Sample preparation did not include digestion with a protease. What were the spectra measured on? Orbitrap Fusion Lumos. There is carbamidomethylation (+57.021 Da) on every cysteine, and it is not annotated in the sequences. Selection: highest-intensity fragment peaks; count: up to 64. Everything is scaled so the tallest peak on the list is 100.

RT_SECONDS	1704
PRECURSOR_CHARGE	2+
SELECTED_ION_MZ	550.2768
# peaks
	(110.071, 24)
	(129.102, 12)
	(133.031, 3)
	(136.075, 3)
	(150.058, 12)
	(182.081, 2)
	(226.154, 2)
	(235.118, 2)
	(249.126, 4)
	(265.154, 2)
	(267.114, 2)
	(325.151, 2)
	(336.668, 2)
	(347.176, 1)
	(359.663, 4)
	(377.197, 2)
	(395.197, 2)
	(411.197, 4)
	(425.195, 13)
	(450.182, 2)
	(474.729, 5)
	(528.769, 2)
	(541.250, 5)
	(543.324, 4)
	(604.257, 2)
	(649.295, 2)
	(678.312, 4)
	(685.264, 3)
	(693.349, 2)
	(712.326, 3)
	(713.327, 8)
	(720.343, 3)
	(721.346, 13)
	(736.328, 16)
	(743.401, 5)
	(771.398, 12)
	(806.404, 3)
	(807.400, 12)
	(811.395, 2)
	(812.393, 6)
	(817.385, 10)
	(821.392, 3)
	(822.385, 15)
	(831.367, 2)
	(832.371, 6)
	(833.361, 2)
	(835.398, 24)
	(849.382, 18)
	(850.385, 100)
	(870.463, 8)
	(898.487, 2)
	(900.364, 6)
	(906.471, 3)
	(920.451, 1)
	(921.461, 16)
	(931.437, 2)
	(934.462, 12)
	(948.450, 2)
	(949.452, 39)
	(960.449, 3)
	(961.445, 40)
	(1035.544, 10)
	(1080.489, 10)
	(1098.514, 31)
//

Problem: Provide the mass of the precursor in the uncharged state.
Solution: In daltons, 1098.539, from (m/z − 1.00728) × 2.

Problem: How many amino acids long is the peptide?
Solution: Residues: 9.

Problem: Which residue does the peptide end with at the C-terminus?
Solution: Phenylalanine [F].

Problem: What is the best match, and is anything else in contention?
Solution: HM[+15.9949]RAHSVVF (confidence 0.95)

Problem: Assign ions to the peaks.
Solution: imm. H (110.071), y2 (265.154), b5(2+) (325.151), b6-18(2+) (359.663), b5 (649.295), b6 (736.328), b7-64 (771.398), a7 (807.400), b7-18 (817.385), b7 (835.398), b8-64 (870.463), y8-64 (898.487), a8 (906.471), b8 (934.462)

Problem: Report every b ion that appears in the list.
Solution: b5, b6, b7 and b8.

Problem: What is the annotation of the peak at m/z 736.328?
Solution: The peak at m/z 736.328 belongs to b6, i.e. the first 6 residues (HMRAHS), charge 1+.

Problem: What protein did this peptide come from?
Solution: Zinc finger protein 516 (ZNF516, Q92618, Homo sapiens), residues 1116 to 1124.